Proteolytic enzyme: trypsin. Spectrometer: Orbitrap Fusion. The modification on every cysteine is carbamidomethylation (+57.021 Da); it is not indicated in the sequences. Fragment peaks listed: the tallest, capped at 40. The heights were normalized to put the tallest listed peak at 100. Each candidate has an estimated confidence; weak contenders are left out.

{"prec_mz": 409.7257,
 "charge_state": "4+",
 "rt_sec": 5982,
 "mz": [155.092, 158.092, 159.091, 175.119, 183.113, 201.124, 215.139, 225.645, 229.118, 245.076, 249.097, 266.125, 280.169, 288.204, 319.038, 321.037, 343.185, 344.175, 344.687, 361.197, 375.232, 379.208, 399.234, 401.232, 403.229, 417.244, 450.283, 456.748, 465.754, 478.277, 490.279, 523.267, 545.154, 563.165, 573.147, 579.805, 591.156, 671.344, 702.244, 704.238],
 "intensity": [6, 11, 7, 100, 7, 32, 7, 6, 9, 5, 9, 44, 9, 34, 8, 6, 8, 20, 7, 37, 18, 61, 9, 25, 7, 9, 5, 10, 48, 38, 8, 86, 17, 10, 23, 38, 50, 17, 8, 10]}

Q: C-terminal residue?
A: R (arginine).

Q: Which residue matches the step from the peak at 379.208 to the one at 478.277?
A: The residue matching the gap of 99.069 is valine (V), residue mass 99.068.

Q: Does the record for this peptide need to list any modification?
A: No reportable modification.

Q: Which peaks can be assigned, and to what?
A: y1-NH3 (158.092), y1 (175.119), internal ID-CO (201.124), internal ID (229.118), internal DE (245.076), b2-NH3 (249.097), b2 (266.125), y4 2+ (280.169), y5 2+ (344.687), b3-H2O (361.197), b3 (379.208), internal LER (399.234), y6 2+ (401.232), y3 (403.229), a4 (450.283), y7-H2O 2+ (456.748), y7 2+ (465.754), b4 (478.277), y8 2+ (523.267), y9 2+ (579.805), y5-NH3 (671.344)

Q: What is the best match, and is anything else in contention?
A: HQLVIDELERLDR
Confidence: near certain, 99%